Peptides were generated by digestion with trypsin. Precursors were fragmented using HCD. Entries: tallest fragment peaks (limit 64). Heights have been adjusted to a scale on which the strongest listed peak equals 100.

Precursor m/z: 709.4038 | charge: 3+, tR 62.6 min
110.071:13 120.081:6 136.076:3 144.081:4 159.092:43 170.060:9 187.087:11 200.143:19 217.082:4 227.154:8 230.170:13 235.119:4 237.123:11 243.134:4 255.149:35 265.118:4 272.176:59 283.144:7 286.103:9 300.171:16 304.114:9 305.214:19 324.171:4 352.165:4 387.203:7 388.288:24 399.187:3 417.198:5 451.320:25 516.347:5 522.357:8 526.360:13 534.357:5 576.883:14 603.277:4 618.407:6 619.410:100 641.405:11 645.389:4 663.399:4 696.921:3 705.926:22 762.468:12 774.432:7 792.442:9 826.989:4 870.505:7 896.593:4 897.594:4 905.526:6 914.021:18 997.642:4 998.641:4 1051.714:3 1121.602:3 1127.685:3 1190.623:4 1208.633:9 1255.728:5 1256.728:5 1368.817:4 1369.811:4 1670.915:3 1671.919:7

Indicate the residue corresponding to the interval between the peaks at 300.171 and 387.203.
The observed gap, 87.032, agrees with the residue mass of serine (S), 87.032.

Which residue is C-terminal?
Residue: lysine (K).

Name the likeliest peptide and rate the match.
WLSSEIEETK(tmtpro)PAK(tmtpro) - 99%

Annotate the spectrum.
159.092 = imm(W) | 217.082 = internal SE | 243.134 = internal EI | 272.176 = a2 | 286.103 = internal SSE-H2O | 300.171 = b2 | 304.114 = internal SSE | 305.214 = tag ion | 387.203 = b3 | 417.198 = internal LSSE | 451.320 = y1 | 516.347 = internal TK(tmtpro)-H2O | 522.357 = y2 | 526.360 = y4^2+ | 534.357 = internal TK(tmtpro) | 576.883 = y5^2+ | 603.277 = b5 | 619.410 = y3 | 641.405 = y6^2+ | 645.389 = internal ETK(tmtpro)-H2O | 663.399 = internal ETK(tmtpro) | 696.921 = y7-H2O^2+ | 705.926 = y7^2+ | 762.468 = y8^2+ | 792.442 = internal EETK(tmtpro) | 826.989 = y9^2+ | 870.505 = y10^2+ | 914.021 = y11^2+ | 1051.714 = y4

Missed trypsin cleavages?
There are none.

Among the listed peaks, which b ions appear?
b2, b3 and b5.

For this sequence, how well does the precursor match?
The calculated value is m/z 709.4045, and the resulting error is -1.0 ppm.